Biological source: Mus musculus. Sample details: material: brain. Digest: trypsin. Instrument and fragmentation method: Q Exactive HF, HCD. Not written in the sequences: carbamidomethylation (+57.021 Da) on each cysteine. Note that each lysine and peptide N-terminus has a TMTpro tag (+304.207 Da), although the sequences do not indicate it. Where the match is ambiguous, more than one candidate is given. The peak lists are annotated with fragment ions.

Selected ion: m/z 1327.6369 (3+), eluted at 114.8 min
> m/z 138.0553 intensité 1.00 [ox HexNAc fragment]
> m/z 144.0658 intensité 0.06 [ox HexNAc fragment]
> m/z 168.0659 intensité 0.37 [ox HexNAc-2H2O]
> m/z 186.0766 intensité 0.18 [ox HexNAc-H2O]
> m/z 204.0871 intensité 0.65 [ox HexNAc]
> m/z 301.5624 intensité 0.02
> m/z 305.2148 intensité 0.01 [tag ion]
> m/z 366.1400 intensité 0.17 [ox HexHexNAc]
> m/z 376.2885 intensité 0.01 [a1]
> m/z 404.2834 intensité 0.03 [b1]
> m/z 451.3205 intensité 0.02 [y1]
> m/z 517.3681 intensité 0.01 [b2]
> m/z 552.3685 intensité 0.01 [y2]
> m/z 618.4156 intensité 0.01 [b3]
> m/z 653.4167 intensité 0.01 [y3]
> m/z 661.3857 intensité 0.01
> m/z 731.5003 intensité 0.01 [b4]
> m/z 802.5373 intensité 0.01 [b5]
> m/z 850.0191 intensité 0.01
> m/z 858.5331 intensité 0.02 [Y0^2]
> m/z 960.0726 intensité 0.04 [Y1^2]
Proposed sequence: VLTLANFTTK plus an N-glycan near 2264 Da; its composition is open, taking the precursor as the M+1 isotope peak, probability 90%
Observed mass: 3979.889 Da